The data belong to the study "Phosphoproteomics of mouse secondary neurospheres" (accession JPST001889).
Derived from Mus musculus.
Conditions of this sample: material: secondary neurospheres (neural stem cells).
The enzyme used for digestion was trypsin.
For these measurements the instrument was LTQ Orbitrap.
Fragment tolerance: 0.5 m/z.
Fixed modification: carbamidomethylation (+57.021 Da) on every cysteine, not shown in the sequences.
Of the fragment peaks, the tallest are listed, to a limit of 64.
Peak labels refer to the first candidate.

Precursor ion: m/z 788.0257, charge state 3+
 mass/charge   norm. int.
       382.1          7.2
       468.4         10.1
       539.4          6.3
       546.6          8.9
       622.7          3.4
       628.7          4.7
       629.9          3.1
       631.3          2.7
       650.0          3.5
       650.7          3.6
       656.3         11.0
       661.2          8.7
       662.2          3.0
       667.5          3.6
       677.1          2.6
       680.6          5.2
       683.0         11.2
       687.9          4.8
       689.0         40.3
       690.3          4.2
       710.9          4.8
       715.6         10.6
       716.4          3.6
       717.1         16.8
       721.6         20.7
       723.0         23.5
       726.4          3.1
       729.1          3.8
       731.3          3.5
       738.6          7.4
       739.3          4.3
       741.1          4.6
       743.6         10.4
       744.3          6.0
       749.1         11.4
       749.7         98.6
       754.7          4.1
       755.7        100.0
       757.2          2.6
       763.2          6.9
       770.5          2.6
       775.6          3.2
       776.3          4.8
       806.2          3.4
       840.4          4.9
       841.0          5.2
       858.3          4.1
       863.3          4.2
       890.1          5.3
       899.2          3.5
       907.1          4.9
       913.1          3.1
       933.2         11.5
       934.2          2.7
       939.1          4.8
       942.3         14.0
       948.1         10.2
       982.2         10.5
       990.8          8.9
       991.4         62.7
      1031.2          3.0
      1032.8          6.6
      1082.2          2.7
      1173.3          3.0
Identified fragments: -
Top hit: unidentified
Precursor neutral mass: 2361.055 Da